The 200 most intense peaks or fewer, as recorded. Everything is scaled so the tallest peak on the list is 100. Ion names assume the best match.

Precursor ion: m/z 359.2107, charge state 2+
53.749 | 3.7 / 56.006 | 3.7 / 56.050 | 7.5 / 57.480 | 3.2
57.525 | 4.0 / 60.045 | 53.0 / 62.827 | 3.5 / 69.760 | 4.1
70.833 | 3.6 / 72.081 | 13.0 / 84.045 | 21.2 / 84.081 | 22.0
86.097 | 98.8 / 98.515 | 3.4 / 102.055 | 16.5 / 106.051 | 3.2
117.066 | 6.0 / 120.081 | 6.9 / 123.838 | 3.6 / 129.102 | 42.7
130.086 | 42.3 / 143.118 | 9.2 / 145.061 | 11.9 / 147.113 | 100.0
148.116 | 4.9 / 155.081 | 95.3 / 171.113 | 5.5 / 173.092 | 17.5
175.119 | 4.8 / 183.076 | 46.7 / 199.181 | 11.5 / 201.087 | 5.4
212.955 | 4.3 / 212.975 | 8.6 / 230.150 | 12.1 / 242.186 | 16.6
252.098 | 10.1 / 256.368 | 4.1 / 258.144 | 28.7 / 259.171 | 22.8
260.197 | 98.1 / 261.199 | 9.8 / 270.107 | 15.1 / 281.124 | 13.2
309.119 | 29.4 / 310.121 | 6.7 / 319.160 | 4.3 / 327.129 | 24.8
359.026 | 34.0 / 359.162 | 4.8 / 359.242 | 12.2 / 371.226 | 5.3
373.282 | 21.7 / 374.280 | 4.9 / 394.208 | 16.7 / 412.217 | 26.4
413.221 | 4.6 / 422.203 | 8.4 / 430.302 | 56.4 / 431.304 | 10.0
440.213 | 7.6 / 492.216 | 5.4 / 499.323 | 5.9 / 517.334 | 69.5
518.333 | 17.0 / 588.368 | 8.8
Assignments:
60.05: S immonium
84.05: E-H2O immonium
84.08: K-NH3 immonium
86.10: L/I immonium
102.06: a1
117.07: int(SG-CO)
129.10: y1-H2O
130.09: y1-NH3
143.12: int(GI-CO)
145.06: int(SG)
147.11: y1
148.12: y1 isotope
171.11: int(GI)
173.09: a2
183.08: b2-H2O
201.09: b2
242.19: y2-H2O
258.14: int(SGI)
259.17: y5++
260.20: y2
261.20: y2 isotope
270.11: b3-H2O
327.13: b4-H2O
371.23: int(SGIL)
373.28: y3
430.30: y4
431.30: y4 isotope
440.21: b5-H2O
499.32: y5-H2O
517.33: y5
518.33: y5 isotope
588.37: y6
Leading candidate: EASGILK
Match probability: 0.99
Elemental formula: C31H56N8O11; Explained intensity: 71%; Cleavages seen: 6 of 6; From protein: Caskin-2 (CASKIN2, E1BIJ3); Position in protein: 279-285; Precursor neutral mass: 716.407 Da; Order taken from the database: none

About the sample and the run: Taxonomy: Bos taurus. Sample details: strain: German Holstein; material: kidney cortex and medulla; medium: total mixed ration, 15% crude protein. Enzyme used for proteolysis: trypsin. Instrument used: Q Exactive HF.